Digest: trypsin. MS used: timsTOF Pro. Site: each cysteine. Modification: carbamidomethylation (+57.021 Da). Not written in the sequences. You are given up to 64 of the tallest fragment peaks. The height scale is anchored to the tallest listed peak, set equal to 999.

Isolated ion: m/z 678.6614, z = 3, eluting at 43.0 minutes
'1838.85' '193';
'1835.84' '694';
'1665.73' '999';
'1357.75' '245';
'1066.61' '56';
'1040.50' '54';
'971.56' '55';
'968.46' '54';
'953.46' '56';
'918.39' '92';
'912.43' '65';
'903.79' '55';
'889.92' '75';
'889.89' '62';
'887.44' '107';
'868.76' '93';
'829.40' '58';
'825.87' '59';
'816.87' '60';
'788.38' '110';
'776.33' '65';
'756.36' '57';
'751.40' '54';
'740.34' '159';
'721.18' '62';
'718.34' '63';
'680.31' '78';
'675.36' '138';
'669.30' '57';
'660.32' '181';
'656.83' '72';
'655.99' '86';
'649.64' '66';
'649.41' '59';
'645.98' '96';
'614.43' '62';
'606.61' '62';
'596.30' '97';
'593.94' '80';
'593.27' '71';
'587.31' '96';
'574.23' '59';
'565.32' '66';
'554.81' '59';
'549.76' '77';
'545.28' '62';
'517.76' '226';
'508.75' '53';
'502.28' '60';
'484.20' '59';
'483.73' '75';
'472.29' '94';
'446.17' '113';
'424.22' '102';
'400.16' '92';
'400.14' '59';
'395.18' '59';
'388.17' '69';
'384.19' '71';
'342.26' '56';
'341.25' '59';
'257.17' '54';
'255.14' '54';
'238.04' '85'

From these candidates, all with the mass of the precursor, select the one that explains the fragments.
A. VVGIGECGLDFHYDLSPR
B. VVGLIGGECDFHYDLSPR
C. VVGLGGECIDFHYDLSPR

Answer: A (VVGIGECGLDFHYDLSPR). Matched b and y ions stand at 9 for A, 7 for B and 7 for C.

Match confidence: secure, 99%
Peaks accounted for:
255.14: y2-NH3
472.29: y4
508.75: y8-H2O^2+
517.76: y8^2+
587.31: y5
660.32: y11^2+
740.34: y12^2+
829.40: b15-H2O^2+
887.44: y7
889.92: y15^2+
1665.73: y14
1835.84: y16